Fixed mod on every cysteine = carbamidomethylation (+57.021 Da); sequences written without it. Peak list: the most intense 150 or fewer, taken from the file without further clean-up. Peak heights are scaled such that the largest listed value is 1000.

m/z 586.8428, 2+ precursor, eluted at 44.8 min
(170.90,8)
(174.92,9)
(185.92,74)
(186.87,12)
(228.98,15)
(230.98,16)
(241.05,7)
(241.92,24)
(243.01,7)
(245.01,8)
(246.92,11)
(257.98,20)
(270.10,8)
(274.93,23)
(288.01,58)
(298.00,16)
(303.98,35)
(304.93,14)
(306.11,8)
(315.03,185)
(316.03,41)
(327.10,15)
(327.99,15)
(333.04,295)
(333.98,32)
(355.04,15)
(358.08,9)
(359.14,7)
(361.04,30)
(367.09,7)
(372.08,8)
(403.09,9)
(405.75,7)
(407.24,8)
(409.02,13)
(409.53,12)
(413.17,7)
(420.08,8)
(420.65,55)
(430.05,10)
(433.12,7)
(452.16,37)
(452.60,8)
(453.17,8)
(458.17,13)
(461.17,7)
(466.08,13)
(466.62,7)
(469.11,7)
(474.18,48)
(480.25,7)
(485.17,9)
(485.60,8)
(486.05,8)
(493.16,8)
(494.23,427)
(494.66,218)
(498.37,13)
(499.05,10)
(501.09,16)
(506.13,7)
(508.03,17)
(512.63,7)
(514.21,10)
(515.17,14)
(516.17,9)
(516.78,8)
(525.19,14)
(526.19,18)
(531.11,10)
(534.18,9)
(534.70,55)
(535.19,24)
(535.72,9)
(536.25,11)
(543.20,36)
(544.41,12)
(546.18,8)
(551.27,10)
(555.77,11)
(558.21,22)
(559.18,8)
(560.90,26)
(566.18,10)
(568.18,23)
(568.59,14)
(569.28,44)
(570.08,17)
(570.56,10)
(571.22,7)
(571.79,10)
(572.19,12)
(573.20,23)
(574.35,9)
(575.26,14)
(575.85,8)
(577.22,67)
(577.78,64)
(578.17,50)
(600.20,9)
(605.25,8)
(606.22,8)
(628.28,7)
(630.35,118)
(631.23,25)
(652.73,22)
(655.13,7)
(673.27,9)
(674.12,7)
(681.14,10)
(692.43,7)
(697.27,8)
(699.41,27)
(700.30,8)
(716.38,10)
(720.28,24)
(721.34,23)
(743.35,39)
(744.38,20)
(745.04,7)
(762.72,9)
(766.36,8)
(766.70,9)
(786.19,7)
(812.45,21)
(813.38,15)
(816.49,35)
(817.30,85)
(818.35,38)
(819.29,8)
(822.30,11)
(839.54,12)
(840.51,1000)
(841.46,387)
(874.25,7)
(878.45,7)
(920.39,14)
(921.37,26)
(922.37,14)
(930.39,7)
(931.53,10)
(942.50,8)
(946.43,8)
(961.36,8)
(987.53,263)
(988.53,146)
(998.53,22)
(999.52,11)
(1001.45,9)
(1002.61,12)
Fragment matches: y2 +ER (303.98) | y3 +G (361.04) | y4 +I (474.18) | y5 +V (573.20) | y6 +G (630.35) | y7 +I (743.35) | y8 +P (840.51) | y8++ (420.65) | y9 +F (987.53) | y9++ (494.23) | y10++ +K (558.21) | b2 +GK (185.92) | b3 +F (333.04) | b5 +PI (543.20) | b7 +GV (699.41) | b8 +I (812.45) | b10 +GE (998.53) | b3-H2O (315.03) | parent-H2O++ (577.78) | y5 M+1 (574.35) | y6 M+1 (631.23) | b7 M+1 (700.30) | y7 M+1 (744.38) | y8 M+1 (841.46) | y9 M+1 (988.53) | b10 M+1 (999.52)
Match: GKFPIGVIGER
Est. probability: 99%
Monoisotopic mass: 1171.6713 Da; Precursor mass error: -0.3 ppm; Observed mass: 1171.671 Da

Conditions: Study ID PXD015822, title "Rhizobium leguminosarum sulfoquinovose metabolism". The sample comes from Rhizobium cf. leguminosarum. Experimental condition: material: whole cell lysate; treatment: sulfoquinovose. Protease used: trypsin. Acquisition details: instrument LTQ Orbitrap Elite, fragmentation CID. MS2 resolution: low (0.5 m/z tolerance).